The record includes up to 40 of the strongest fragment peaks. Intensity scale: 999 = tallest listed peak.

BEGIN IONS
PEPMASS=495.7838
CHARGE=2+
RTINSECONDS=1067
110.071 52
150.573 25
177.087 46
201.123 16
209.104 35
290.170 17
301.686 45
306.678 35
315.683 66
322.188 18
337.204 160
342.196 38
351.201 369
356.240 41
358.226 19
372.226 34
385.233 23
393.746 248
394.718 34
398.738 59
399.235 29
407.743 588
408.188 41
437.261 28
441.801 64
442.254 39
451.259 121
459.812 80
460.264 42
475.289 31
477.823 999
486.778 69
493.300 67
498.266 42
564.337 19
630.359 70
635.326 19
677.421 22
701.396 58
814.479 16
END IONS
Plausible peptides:
* RAKHHAISA (0.99)
Matched intensity: 50% | Bond coverage: 6 of 8 | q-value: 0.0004 | Precursor neutral mass: 989.553 Da | Residues the ladder does not order: R1-K3
Annotated peaks:
177.09  y2
290.17  y3
498.27  y5
635.33  y6
356.24  b3
493.30  b4
630.36  b5
315.68  b5²⁺
701.40  b6
351.20  b6²⁺
814.48  b7
407.74  b7²⁺
451.26  b8²⁺
475.29  b4-H2O
306.68  b5-H2O²⁺
342.20  b6-H2O²⁺
398.74  b7-H2O²⁺
442.25  b8-H2O²⁺
486.78  precursor-H2O²⁺
201.12  internal IS
209.10  internal HA
322.19  internal HAI
110.07  immonium H

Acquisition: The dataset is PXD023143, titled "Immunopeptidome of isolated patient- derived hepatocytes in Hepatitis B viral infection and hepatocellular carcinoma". The sample was obtained from Homo sapiens. No protease digestion was performed before the peptides were measured. Mass spectrometer Orbitrap Fusion Lumos, fragmentation HCD.